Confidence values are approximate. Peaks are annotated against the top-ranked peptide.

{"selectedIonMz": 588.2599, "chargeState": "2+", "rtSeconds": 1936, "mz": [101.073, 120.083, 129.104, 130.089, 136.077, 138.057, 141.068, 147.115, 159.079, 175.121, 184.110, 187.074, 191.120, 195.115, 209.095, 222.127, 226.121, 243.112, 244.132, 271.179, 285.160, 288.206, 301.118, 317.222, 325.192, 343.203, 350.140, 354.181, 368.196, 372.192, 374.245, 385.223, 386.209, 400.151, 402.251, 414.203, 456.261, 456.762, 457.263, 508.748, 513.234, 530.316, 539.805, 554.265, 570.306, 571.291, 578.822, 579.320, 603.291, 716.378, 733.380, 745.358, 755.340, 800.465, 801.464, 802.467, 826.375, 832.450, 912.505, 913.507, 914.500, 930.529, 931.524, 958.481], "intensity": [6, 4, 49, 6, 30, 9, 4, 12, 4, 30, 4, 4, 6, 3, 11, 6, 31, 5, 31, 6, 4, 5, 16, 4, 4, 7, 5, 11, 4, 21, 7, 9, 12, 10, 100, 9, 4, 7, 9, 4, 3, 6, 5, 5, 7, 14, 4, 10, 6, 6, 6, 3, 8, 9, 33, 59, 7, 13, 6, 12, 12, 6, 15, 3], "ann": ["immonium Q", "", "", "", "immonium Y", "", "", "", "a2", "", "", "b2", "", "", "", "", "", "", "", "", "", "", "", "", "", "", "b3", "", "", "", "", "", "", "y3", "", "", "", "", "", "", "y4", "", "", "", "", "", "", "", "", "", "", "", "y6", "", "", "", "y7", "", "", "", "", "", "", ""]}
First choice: ADYANQLHED
ID confidence: favoured

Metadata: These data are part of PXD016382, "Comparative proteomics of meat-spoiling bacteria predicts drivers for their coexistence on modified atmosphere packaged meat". Sample conditions: material: bacterial cells; medium: meat simulation medium; time: exponential growth phase. Peptides were produced with trypsin as the protease. Instrument: Q Exactive HF-X (fragmentation by HCD).